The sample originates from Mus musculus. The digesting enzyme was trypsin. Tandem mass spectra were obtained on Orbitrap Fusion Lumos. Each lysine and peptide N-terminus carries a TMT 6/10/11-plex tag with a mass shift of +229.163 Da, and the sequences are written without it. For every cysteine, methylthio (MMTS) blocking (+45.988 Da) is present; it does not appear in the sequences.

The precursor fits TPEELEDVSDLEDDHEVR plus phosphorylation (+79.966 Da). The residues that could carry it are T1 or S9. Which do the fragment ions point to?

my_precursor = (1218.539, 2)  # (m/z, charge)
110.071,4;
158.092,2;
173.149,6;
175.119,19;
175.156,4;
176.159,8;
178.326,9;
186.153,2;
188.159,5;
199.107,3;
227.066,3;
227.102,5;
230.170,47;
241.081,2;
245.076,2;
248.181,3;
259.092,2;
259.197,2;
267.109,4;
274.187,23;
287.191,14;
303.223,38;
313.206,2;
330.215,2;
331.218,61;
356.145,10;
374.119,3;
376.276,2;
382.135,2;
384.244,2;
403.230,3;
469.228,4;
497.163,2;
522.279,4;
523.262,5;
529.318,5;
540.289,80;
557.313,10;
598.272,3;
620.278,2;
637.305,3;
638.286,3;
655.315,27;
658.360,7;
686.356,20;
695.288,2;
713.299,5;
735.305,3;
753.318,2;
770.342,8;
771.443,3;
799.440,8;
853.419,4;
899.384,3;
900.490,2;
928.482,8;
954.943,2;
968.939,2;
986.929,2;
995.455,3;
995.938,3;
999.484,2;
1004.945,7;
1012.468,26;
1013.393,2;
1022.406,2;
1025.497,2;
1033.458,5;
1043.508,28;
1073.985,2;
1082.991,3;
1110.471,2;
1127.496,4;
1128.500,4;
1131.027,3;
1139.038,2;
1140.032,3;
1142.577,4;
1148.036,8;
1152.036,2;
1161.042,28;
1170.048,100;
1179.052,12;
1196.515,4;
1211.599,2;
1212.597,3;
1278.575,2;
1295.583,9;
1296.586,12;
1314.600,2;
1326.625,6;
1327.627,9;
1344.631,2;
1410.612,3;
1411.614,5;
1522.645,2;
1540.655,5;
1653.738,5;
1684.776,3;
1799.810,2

The fragment evidence, b1 at 331.218, b4 at 686.356 and b7 at 1043.508, agrees with S9 but not with T1. Modified at S9: TPEELEDVS(ph)DLEDDHEVR.

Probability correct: 0.99
Peak identities: y1 (175.119), y2 (274.187), y3 (403.230), y4 (540.289), y5 (655.315), y6 (770.342), y7 (899.384), y8 (1012.468), y9 (1127.496), b1 (331.218), b3 (557.313), b4 (686.356), b5 (799.440), b6 (928.482), b7 (1043.508), b8 (1142.577), y1-NH3 (158.092), y4-H2O (522.279), y4-NH3 (523.262), y5-H2O (637.305), y5-NH3 (638.286), y6-NH3 (753.318), y9-NH3 (1110.471), y10-H3PO4 (1196.515), y11-H3PO4 (1295.583), y12-H3PO4 (1410.612), b7-H2O (1025.497), b9-H3PO4 (1211.599), b10-H3PO4 (1326.625), a1 (303.223), a3 (529.318), a4 (658.360), a5 (771.443), a6 (900.490), internal PE-CO (199.107), internal ED-H2O (227.066), internal PE (227.102), internal EE-H2O (241.081), internal ED (245.076), internal EE (259.092), internal HE (267.109), internal PEE (356.145), internal DHE (382.135), internal PEEL (469.228), internal EDDH (497.163), internal PEELE (598.272), internal PEELED (713.299), immonium H (110.071), whole tag (230.170), y9 M+1 (1128.500), b9-H3PO4 M+1 (1212.597), y11-H3PO4 M+1 (1296.586), b10-H3PO4 M+1 (1327.627), y12-H3PO4 M+1 (1411.614)